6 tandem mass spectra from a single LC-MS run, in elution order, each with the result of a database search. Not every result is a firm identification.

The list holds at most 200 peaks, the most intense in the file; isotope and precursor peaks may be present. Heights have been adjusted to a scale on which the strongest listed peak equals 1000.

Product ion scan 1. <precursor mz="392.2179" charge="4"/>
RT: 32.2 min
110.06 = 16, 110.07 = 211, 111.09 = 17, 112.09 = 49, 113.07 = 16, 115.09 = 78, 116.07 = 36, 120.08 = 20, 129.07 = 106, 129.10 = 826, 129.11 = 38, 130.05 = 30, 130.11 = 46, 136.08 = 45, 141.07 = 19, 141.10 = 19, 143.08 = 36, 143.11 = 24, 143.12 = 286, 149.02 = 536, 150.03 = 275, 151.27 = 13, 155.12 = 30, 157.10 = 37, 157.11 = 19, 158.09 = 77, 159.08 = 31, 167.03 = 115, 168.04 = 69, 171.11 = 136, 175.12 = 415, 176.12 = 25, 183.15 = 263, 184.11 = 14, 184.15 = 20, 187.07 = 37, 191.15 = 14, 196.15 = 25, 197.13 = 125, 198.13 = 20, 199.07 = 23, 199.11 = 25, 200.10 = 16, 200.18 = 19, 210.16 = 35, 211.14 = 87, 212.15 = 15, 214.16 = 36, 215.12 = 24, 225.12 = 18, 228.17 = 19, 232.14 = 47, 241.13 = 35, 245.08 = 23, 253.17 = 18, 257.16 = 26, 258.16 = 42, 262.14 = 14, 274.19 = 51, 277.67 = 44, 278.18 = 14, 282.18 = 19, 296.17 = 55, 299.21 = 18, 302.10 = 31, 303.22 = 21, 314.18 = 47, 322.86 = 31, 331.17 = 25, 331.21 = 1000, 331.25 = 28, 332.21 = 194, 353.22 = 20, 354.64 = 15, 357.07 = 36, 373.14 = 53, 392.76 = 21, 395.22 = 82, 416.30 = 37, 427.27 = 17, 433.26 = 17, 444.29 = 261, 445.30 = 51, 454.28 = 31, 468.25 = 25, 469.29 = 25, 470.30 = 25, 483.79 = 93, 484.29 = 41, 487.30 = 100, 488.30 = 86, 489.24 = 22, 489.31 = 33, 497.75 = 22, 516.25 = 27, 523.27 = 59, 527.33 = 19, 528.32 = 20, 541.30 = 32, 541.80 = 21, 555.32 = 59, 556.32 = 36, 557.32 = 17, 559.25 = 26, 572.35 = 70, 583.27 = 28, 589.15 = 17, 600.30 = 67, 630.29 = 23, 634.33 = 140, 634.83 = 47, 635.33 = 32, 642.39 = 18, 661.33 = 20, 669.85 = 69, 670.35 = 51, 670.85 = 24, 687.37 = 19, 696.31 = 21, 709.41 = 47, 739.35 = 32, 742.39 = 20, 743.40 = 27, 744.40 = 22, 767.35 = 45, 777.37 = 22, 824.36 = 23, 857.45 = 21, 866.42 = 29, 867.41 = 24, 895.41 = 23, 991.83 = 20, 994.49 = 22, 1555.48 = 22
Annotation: 331.21 y3, 129.10 GV-28 internal, 175.12 y1, 143.12 VA-28 internal, 444.29 y4, 110.07 imm H, 332.21 y3+i, 634.33 y11^2, 171.11 VA internal, 129.07 AG internal, 483.79 y8^2, 211.14 b2-17, 395.22 TRH internal, 158.09 y1-17, 572.35 y5, 669.85 y12^2, 600.30 b6, 555.32 y5-17, 523.27 TRHQ internal, 373.14 AGED internal, 670.35 y12^2+i, 274.19 y2, 445.30 y4+i, 112.09 imm R-17, 314.18 y3-17, 709.41 y6, 634.83 y11^2+i, 130.11 GV-28 internal+i, 258.16 TR internal, 484.29 y8^2+i, 129.11 imm R, 187.07 GE internal, 157.10 GV internal, 556.32 y5-17+i, 210.16 b2-18, 635.33 y11^2+2i, 541.30 y9^2, 302.10 GED internal, 322.86 y8^3, 159.08 GE-28 internal, 583.27 b6-17, 257.16 y2-17, 176.12 y1+i, 468.25 b5-17, 670.85 y12^2+2i, 245.08 ED internal, 489.24 b9-17^2, 497.75 b9^2, 541.80 y9^2+i, 857.45 b8, 661.33 y12-17^2, 200.18 a2, 282.18 b3-17, 141.10 b3-18^2, 228.17 b2, 687.37 b13-18^2, 157.11 y1-18, 299.21 b3, 557.32 y5-17+2i, 427.27 y4-17, 433.26 y7^2, 212.15 b2-17+i
Proposed peptides:
1. KVAGEDTRHQIGVR (99%)
Share of listed intensity explained: 63%; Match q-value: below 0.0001

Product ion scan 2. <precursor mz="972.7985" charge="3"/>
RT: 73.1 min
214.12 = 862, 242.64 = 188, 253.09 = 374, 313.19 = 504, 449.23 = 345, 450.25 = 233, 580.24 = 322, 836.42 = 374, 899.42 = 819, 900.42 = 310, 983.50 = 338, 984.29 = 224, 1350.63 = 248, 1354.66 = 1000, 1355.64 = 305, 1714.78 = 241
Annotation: 1354.66 y11, 214.12 b2, 899.42 y7, 313.19 b3, 836.42 b8, 253.09 HD internal, 449.23 y3, 983.50 b9, 580.24 PTEHD internal, 900.42 y7+i, 450.25 b4
Proposed peptides:
1. NVVHDSALFPTEHDPETKPSHEHHR (90%)
Share of listed intensity explained: 82%; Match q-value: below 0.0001

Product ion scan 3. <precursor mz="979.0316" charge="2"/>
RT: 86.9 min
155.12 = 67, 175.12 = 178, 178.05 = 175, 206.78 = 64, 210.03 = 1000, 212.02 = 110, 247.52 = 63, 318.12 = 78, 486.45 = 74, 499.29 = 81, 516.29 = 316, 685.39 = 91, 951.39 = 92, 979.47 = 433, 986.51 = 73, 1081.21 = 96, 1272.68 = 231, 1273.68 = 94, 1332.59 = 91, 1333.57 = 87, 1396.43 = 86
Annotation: 516.29 y4, 1272.68 y12, 175.12 y1, 1273.68 y12+i, 685.39 b7, 499.29 b5
Proposed peptides:
1. KLAADSVGGSQVQTVPMIR (60%)
2. none of these (40%)

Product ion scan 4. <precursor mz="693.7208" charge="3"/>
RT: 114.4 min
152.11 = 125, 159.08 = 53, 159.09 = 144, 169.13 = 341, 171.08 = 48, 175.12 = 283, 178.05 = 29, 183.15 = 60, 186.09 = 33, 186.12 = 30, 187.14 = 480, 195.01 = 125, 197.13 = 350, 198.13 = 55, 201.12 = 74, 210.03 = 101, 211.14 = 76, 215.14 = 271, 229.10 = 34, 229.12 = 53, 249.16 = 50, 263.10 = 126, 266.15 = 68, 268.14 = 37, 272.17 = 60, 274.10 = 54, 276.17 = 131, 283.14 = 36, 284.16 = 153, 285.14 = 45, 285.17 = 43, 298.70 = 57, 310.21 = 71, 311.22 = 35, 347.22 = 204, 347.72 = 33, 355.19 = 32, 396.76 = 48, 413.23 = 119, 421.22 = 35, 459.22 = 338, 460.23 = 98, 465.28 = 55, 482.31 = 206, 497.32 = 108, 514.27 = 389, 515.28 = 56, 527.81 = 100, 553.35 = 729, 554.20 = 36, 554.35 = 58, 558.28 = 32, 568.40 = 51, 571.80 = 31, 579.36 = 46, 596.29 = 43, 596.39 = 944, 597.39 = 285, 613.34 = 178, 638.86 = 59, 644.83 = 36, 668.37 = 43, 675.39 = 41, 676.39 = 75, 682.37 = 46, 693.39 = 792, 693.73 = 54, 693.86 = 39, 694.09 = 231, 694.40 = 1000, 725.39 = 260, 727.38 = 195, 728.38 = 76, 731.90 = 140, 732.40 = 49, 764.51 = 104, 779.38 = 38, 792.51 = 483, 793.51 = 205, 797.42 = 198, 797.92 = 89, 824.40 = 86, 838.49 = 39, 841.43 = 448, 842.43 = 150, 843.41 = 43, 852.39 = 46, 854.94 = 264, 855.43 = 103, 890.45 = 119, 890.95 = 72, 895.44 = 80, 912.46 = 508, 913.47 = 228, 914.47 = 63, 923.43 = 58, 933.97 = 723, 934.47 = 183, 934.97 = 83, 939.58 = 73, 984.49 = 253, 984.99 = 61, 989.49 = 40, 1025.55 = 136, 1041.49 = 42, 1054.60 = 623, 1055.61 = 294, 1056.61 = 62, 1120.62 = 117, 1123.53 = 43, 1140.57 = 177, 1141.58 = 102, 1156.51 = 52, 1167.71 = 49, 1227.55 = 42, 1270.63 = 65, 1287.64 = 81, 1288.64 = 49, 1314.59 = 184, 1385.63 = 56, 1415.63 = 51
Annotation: 596.39 b5, 1054.60 b9, 912.46 y8, 792.51 b7, 841.43 y7, 514.27 y4, 197.13 VP internal, 169.13 VP-28 internal, 459.22 PVFD internal, 1055.61 b9+i, 597.39 b5+i, 175.12 y1, 725.39 b13-17^2, 913.47 y8+i, 793.51 b7+i, 347.22 b6^2, 727.38 y6, 613.34 y5, 1140.57 y10, 842.43 y7+i, 1025.55 y9, 276.17 y2, 263.10 FD internal, 413.23 y3, 497.32 b4, 764.51 a7, 527.81 b9^2, 460.23 PVFD internal+i, 824.40 y7-17, 1287.64 y11, 895.44 y8-17, 728.38 y6+i, 201.12 VT internal, 939.58 b8, 914.47 y8+2i, 1056.61 b9+2i, 298.70 b5^2, 515.28 y4+i, 198.13 VP internal+i, 229.12 DL internal, 568.40 a5, 249.16 b4^2, 1288.64 y11+i, 396.76 b7^2, 579.36 b5-17, 668.37 b12-17^2, 268.14 b2-17, 421.22 y7^2, 229.10 NN internal, 347.72 b6^2+i, 186.09 AN internal, 355.19 y6-18^2
Proposed peptides:
1. QRIVVPVFDLANNVTHTR (99%)
Share of listed intensity explained: 50%; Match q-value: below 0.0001

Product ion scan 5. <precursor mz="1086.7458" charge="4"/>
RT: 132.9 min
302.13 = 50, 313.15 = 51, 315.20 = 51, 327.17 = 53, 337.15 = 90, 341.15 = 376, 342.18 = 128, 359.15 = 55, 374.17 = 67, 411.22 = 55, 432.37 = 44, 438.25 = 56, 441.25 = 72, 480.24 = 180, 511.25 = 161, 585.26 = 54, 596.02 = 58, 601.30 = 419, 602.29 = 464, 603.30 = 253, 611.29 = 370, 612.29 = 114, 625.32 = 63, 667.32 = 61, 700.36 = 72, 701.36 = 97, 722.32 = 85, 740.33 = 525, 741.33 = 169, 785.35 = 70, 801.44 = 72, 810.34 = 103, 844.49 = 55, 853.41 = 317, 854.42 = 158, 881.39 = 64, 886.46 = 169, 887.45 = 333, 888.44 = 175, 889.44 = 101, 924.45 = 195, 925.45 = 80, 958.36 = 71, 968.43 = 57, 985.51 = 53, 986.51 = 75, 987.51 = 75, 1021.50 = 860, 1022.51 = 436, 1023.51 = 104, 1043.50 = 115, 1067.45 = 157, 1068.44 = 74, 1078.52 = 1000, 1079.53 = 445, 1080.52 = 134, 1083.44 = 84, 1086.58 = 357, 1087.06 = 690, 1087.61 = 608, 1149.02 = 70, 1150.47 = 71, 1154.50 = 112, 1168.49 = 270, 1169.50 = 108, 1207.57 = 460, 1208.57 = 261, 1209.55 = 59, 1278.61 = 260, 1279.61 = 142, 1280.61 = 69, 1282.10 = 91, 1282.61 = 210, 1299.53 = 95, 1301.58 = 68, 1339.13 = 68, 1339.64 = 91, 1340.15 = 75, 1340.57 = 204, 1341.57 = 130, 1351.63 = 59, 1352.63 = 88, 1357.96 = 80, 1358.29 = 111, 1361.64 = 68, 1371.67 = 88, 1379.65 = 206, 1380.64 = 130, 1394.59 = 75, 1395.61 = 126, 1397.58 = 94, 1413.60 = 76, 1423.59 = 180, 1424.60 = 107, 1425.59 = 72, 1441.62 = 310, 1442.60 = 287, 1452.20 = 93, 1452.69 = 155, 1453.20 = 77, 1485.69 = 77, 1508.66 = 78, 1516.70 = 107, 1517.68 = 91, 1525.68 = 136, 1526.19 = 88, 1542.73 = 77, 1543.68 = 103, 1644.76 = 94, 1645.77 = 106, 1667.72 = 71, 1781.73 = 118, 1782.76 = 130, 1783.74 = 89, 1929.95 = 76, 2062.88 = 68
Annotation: 1078.52 y10, 1021.50 y9, 740.33 y6, 1207.57 y11, 1079.53 y10+i, 1022.51 y9+i, 341.15 PEN internal, 611.29 y5, 853.41 y7, 1441.62 b14, 1208.57 y11+i, 1278.61 y12, 1282.61 y22^2+i, 1379.65 y13, 1340.57 b13, 924.45 y8, 480.24 y4, 1423.59 b14-18, 741.33 y6+i, 511.25 y9^2, 854.42 y7+i, 1452.69 y25^2+i, 1279.61 y12+i, 1525.68 y14-17, 1341.57 b13+i, 1380.64 y13+i, 342.18 MPI internal, 1781.73 b17, 612.29 y5+i, 1154.50 b11, 1424.60 b14-18+i, 1023.51 y9+2i, 1452.20 y25^2, 1339.64 y23^2+i, 1282.10 y22^2, 722.32 y6-18, 925.45 y8+i, 1542.73 y14, 1340.15 y23^2+2i, 1425.59 b14-18+2i, 1667.72 b16, 1280.61 y12+2i, 1339.13 y23^2, 1361.64 y13-18, 968.43 b9, 411.22 PALE internal, 327.17 PTQ internal, 313.15 NPT internal, 302.13 TAE internal
Proposed peptides:
1. AAMPISEMHDAGETPENPTQLDRFYYTAEGPALEMGEFK (99%)
Share of listed intensity explained: 53%; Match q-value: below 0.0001

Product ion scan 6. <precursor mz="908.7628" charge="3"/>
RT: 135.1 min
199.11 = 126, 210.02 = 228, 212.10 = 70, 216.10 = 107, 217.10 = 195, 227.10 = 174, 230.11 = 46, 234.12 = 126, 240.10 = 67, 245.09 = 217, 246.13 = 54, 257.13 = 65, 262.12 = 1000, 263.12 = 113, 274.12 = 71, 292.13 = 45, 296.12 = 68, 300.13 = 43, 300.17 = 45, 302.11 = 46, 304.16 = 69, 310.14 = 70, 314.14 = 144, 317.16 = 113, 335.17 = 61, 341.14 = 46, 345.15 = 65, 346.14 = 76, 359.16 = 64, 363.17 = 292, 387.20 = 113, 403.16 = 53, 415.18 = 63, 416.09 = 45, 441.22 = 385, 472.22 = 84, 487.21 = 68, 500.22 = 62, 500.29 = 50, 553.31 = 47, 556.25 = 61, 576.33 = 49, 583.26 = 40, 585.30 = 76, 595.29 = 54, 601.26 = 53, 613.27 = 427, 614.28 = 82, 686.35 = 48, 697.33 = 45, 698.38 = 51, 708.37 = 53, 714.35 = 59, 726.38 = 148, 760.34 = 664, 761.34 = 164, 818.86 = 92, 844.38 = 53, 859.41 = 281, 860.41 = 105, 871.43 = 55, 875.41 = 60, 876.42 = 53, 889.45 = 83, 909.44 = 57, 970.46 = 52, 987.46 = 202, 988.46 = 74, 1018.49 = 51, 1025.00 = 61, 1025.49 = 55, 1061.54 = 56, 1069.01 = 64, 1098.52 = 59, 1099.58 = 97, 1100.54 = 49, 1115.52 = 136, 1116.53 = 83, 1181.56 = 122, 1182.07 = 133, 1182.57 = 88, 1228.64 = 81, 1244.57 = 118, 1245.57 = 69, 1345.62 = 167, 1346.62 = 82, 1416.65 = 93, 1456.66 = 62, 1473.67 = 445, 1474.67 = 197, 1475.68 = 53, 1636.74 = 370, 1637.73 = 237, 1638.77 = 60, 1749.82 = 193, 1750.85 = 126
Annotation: 262.12 b2, 760.34 y6, 1473.67 y13, 613.27 y5, 441.22 y3, 1636.74 y14, 363.17 b3, 859.41 y7, 1637.73 y14+i, 245.09 b2-17, 987.46 y8, 1474.67 y13+i, 1749.82 y15, 227.10 PE internal, 1345.62 y11, 761.34 y6+i, 726.38 PESWLL internal, 314.14 PES internal, 1115.52 y9, 1182.07 y20^2+i, 199.11 TP internal, 234.12 a2, 1181.56 y20^2, 1244.57 y10, 263.12 b2+i, 387.20 SWL internal, 216.10 NT internal, 860.41 y7+i, 1416.65 y12, 818.86 y14^2, 1182.57 y20^2+2i, 1116.53 y9+i, 614.28 y5+i, 1346.62 y11+i, 346.14 b3-17, 988.46 y8+i, 274.12 SW internal, 212.10 GAT-18 internal, 304.16 y2, 1245.57 y10+i, 296.12 PES-18 internal, 487.21 TEQQ internal, 345.15 b3-18, 257.13 QQ internal, 359.16 TEQ internal, 415.18 TPES internal, 500.22 PESW internal, 1456.66 y13-17, 556.25 y4, 335.17 a3, 1025.00 y17^2, 875.41 y15^2, 246.13 SW-28 internal, 403.16 ESW internal, 500.29 SWLL internal, 230.11 GAT internal, 292.13 YGA internal
Proposed peptides:
1. FNTPESWLLYGATEQQVFGDHER (99%)
Share of listed intensity explained: 77%; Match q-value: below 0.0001

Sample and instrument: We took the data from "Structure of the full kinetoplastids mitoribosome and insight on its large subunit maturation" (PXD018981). The study covers Leishmania tarentolae and Trypanosoma cruzi cruzi. Proteins precipitated in cold ammonium acetate/methanol, digested with trypsin, analysed by nanoLC-MS/MS on a Q Exactive Plus with EASY-nanoLC 1000, label-free. The digest was prepared with trypsin. Dissociation method: HCD.